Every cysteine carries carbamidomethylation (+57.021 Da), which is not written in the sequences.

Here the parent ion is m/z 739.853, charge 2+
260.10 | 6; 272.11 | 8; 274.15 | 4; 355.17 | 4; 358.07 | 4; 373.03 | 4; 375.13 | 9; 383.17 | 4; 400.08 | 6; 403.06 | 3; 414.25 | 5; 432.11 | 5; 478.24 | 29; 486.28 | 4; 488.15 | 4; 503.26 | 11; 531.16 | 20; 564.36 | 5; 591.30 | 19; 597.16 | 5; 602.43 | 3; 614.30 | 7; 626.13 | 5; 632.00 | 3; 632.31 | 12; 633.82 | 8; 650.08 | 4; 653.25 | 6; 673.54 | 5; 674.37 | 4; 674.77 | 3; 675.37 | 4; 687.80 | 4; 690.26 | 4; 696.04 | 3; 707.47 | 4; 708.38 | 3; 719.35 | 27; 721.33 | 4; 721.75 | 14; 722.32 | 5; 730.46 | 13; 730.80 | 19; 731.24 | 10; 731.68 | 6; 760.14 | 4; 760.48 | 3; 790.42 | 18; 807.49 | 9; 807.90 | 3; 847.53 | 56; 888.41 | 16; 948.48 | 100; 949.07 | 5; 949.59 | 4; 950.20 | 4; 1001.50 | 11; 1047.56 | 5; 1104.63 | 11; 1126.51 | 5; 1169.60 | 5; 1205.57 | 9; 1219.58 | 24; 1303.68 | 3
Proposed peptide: MQDGVTGAQLGM[Oxidation]VR
Confidence: firm
Chemical formula: C59H103N19O21S2 | Calculated monoisotopic mass: 1477.7017 Da | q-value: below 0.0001 | Protein: Pyruvate phosphate dikinase AMP/ATP-binding domain-containing protein (AB1Y20_016563, A0AB34IA73) | Taxon: Prymnesium parvum | Order not fixed by the main ion series: M1-Q2, G11-M12, V13-R14
Fragment assignments: 260.10 is b2, 274.15 is y2, 358.07 is b3-NH3, 375.13 is b3, 414.25 is b4-H2O, 432.11 is b4, 478.24 is y4, 503.26 is a5, 531.16 is b5, 591.30 is y5, 614.30 is b6-H2O, 632.31 is b6, 719.35 is y6, 730.80 is parent-H2O++, 790.42 is y7, 847.53 is y8, 888.41 is b9, 948.48 is y9, 1001.50 is b10, 1047.56 is y10, 1104.63 is y11, 1205.57 is b12, 1219.58 is y12

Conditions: Sample organism: Prymnesium parvum. Recorded for this sample: strain: 12B1; material: lyophilized cell pellet; extract: tryptic peptides (urea/SDS lysate). Peptides were produced with trypsin as the protease. The measurements used Orbitrap Fusion as the mass spectrometer and CID for fragmentation. The fragment scans are low resolution (about ±0.5 m/z).